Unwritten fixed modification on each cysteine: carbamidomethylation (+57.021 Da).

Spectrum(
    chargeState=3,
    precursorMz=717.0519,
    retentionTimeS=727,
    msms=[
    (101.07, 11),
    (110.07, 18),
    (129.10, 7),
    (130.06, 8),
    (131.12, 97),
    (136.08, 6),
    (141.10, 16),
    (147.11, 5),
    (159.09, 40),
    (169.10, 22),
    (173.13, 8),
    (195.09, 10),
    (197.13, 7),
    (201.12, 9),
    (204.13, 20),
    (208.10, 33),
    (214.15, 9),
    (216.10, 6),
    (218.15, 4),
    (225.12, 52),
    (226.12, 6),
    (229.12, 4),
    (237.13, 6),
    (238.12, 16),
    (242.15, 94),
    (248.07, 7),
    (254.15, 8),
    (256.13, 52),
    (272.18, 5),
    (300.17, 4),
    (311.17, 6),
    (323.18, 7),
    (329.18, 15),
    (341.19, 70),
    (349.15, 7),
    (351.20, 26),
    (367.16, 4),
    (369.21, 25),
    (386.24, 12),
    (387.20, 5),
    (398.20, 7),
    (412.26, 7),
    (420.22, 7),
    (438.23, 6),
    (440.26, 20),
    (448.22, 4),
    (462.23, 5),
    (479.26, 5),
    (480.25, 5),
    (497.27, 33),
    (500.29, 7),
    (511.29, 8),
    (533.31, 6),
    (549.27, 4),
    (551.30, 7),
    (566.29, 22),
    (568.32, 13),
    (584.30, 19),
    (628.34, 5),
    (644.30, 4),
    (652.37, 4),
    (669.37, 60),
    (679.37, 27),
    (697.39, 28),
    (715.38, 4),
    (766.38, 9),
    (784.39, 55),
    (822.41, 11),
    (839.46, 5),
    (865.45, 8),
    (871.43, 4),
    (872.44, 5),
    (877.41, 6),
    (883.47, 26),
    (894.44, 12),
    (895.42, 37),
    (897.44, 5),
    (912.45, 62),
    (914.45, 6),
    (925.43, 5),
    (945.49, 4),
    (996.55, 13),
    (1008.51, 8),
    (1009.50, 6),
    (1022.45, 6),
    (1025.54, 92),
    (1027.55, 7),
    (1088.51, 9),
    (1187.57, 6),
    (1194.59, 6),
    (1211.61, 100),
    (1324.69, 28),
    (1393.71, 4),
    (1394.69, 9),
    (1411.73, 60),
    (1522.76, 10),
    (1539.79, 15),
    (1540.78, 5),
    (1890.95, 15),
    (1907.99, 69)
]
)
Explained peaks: 101.07 Q immonium; 110.07 H immonium; 129.10 y1-H2O; 141.10 int. PA-CO; 147.11 y1; 159.09 W immonium; 169.10 int. PA; 173.13 int. SL-CO; 195.09 int. HG; 201.12 int. SL; 204.13 y2; 214.15 a2; 216.10 int. QS; 225.12 b2-NH3; 237.13 int. VH; 238.12 int. PAS-H2O; 242.15 b2; 256.13 int. PAS; 272.18 int. LW-CO; 300.17 int. LW; 311.17 int. SLQ-H2O; 329.18 int. SLQ; 341.19 y3; 369.21 int. PASL; 440.26 y4; 448.22 y8-NH3^2+; 479.26 b5-H2O; 497.27 b5; 568.32 y5; 584.30 int. PASLQS; 669.37 y6; 766.38 y7-H2O; 784.39 y7; 894.44 y8-H2O; 895.42 y8-NH3; 912.45 y8; 945.49 y17-H2O^2+; 1008.51 y9-NH3; 1025.54 y9; 1194.59 y10-NH3; 1211.61 y10; 1324.69 y11; 1393.71 y12-H2O; 1394.69 y12-NH3; 1411.73 y12; 1522.76 y13-NH3; 1539.79 y13; 1907.99 y17
Leading candidate: LQPASLQSLWLQDTQVHGK 0.99
Elemental formula: C96H153N27O29; Calculated monoisotopic mass: 2148.1328 Da; Mass error: +0.5 ppm; Intensity explained: 69%; Neutral mass: 2148.134 Da; Order not shown by the fragments: L1-Q2, P3-S5

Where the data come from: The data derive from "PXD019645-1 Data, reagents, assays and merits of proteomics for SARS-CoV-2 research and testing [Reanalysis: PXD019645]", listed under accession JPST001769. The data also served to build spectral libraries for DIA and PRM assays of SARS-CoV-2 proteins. Proteins were cut into peptides with trypsin. MS instrument: Orbitrap Fusion Lumos.